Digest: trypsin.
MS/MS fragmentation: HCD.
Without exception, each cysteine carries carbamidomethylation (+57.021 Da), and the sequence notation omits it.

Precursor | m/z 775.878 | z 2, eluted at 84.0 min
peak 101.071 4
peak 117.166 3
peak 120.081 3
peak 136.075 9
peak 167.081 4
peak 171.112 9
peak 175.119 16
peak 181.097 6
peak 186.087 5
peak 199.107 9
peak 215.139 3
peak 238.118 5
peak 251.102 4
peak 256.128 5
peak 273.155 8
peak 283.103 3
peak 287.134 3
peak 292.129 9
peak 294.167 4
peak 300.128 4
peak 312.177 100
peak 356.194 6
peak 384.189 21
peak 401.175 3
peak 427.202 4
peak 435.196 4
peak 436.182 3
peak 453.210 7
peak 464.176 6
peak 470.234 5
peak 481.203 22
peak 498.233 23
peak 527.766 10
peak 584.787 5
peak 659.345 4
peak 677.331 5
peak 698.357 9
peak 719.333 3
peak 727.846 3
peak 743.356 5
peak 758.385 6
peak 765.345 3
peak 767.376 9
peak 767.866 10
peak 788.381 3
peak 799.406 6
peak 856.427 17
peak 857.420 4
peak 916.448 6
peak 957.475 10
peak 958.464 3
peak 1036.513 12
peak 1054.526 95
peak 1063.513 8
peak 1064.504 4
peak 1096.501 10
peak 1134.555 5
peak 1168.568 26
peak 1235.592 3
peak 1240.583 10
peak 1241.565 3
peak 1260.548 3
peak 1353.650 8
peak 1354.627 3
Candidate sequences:
#1 DSITAFQEGQLGER, fairly high, 90%
Molecular formula: C65H103N19O25; Theoretical neutral mass: 1549.7372 Da; Intensity explained: 9%; Stretches of unproven order: D1-I3, G9-E13
Peak labels:
m/z 101.071: imm. Q
m/z 120.081: imm. F
m/z 175.119: y_1
m/z 287.134: y_2-NH3
m/z 659.345: y_6
m/z 788.381: y_7
m/z 916.448: y_8
m/z 1063.513: y_9
m/z 1134.555: y_10
m/z 1235.592: y_11